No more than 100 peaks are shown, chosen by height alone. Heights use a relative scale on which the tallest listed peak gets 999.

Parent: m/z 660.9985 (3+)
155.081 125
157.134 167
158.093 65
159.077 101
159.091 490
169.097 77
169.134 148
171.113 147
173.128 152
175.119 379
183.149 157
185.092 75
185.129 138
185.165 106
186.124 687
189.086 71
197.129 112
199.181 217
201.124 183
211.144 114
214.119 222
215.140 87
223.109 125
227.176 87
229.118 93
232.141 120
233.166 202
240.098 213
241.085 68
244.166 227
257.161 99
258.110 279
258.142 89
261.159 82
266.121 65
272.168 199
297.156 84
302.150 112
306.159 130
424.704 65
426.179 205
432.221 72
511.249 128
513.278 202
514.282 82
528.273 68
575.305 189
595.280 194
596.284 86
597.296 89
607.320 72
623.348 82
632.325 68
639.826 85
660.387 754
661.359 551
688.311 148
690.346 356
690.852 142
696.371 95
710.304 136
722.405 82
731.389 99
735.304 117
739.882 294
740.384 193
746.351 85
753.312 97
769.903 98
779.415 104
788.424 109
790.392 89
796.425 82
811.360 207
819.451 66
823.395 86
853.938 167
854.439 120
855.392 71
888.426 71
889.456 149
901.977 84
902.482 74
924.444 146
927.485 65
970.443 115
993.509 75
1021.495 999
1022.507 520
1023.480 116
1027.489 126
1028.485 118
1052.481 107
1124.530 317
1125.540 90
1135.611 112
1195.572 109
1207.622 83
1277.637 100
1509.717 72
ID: EQWFIAGKPLSEYAEGR, probability 99%
Mods: none | Theoretical neutral mass: 1979.9741 Da | Backbone bonds with an ion: 10 of 16 | Protein: 4-oxalocrotonate tautomerase protein (Rmet_3080, Q1LIS4) | Organism: Cupriavidus metallidurans | Measured neutral mass: 1979.974 Da | Residues the ladder does not order: E1-Q2, W3-I5, A6-G7, S11-E12, A14-E15
Assigned peaks: 158.093 y1-NH3; 159.091 imm(W); 175.119 y1; 232.141 y2; 240.098 b2-H2O; 241.085 b2-NH3; 257.161 internal AGK; 258.110 b2; 426.179 b3-H2O; 432.221 y4; 511.249 y9++; 575.305 y10++; 595.280 y5; 596.284 y5 iso1; 811.360 y7; 853.938 y15-NH3++; 854.439 y15-NH3++ iso1; 924.444 y8; 1021.495 y9; 1022.507 y9 iso1; 1277.637 y12

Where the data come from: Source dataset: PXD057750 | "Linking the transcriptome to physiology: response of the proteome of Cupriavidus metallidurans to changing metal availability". Origin (species): Cupriavidus metallidurans CH34. Enzyme used for proteolysis: trypsin. Fragmentation by HCD; spectra measured on Orbitrap Exploris 480.